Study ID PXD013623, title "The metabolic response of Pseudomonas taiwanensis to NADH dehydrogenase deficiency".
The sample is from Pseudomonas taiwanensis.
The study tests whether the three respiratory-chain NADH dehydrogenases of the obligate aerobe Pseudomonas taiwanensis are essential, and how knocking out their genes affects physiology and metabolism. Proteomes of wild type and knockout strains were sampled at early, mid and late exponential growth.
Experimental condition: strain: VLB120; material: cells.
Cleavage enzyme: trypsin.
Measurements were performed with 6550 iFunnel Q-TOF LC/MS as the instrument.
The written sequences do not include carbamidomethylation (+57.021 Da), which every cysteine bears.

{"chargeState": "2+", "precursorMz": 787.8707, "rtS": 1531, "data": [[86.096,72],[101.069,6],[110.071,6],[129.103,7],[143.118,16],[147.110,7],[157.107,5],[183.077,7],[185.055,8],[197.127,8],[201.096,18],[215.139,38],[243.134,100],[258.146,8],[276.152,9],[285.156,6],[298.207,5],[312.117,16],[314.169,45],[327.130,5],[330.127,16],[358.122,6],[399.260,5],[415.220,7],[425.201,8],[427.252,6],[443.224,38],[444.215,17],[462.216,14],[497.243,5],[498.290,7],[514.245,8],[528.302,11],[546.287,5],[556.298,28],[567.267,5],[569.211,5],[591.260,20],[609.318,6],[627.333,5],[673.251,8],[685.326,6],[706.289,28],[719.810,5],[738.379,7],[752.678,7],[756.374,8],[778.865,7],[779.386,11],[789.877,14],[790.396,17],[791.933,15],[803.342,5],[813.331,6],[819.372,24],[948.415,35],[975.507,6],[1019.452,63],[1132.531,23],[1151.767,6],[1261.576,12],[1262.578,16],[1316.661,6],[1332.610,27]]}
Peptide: IEAEIAELDEGEEK
Estimated confidence: firm, 98%
Modifications: none
Calculated monoisotopic mass: 1573.7359 Da
Precursor mass error: -5.8 ppm
Matched intensity: 69%
Backbone bonds with an ion: 11 of 13
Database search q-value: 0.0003
Protein: Ribosome-binding ATPase YchF (ychF, A0ABR6V7G6)
Location: 242-255
Protein's organism: Pseudomonas taiwanensis
Observed mass: 1573.727 Da
Order taken from the database: I1-E2, G11-E12
Fragment assignments: b2 (243.134) | imm. L/I (86.096) | y9 (1019.452) | b3 (314.169) | a2 (215.139) | y8 (948.415) | y6 (706.289) | b5 (556.298) | y12 (1332.610) | y7 (819.372) | y10 (1132.531) | y5 (591.260) | y4-H2O (444.215) | internal EAE-H2O (312.117) | y11 M+1 (1262.578) | internal EAE (330.127) | y4 (462.216) | y11 (1261.576) | a5 (528.302) | y2 (276.152) | y2-H2O (258.146) | b4-H2O (425.201) | b7 (756.374) | y1-H2O (129.103) | prec-H2O++ (778.865) | y1 (147.110) | b6-H2O (609.318) | internal IAEL (427.252) | b6 (627.333)